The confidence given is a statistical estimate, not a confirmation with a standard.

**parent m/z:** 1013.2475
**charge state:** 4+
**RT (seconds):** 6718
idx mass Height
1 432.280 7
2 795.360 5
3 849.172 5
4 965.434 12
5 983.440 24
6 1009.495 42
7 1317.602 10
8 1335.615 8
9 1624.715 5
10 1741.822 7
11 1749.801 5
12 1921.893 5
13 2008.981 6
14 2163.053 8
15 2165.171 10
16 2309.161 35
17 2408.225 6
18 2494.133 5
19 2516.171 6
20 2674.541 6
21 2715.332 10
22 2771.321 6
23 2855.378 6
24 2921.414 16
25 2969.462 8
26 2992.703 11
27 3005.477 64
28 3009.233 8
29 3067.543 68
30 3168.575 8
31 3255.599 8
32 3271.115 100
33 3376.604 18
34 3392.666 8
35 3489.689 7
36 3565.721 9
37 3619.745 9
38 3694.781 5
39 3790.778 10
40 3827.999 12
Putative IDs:
- [Carbamyl]-LSLEGDHSTPPSAYGSVKPYTNFDAERDALNIETAIK, doubtful
Neutral mass: 4048.961 Da
Labelled peaks: 432.28 [y4] | 2309.16 [y20] | 2408.23 [y21] | 2715.33 [y24] | 3067.54 [y28] | 3168.58 [y29] | 3255.60 [y30] | 3392.67 [y31] | 795.36 [b7] | 983.44 [b9] | 1335.62 [b13] | 1741.82 [b17] | 3376.60 [b31] | 3489.69 [b32] | 3790.78 [b35] | 2163.05 [y19-H2O] | 2855.38 [y26-H2O] | 965.43 [b9-H2O] | 1317.60 [b13-H2O] | 1624.72 [b16-H2O]

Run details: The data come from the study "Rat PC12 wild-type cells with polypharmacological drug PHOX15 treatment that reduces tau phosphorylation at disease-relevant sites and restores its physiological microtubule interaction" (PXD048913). The biological source of the sample is Rattus norvegicus. Digestion: trypsin. Instrument | Q Exactive.